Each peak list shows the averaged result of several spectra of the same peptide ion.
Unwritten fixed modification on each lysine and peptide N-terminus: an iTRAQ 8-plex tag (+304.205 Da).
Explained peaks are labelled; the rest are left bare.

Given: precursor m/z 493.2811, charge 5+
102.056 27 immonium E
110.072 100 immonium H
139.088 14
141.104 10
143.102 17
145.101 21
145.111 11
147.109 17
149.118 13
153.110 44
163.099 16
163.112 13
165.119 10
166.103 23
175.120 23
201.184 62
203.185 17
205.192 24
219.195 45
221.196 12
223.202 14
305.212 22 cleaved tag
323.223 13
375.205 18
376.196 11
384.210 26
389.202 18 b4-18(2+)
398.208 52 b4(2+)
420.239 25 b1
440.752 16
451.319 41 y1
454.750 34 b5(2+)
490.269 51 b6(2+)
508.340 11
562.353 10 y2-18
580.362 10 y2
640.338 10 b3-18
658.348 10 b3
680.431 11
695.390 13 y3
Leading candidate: DHTHLALNKEDEK
Est. probability: 99%
Molecular formula: C86[13C]21H176N29[15N]3O33 | Monoisotopic mass: 2461.3693 Da | Cleavages seen: 8 of 12 | Protein's organism: Escherichia coli | Stretches of unproven order: H2-T3, L7-E10

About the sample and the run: Sampled organism(s): Escherichia coli. Fragment ions were generated by HCD.